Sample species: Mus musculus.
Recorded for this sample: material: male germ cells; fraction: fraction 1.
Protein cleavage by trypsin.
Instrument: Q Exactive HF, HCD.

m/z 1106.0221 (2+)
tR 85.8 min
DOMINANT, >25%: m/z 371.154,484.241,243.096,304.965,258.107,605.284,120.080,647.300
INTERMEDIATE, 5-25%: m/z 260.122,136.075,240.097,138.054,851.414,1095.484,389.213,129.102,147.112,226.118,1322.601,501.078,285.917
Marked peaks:
y1 +K	147.11
y3 +QN	389.21
y5 +TD	605.28
y7 +FV	851.41
y9 +DE	1095.48
y11 +NI	1322.60
b2 +(ac)-AE	243.10
b3 +Q	371.15
b4 +L	484.24
b5 +Y	647.30
y1-H2O	129.10
internal EQ-H2O	240.10
internal EQ	258.11
immonium F	120.08
immonium Y	136.08
Peptide call: (ac)-AEQLYLENIDEFVTDQNK, 0.99
Chemical formula: C97H147N23O36
Share of listed intensity explained: 82%
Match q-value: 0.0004
Precursor neutral mass: 2210.030 Da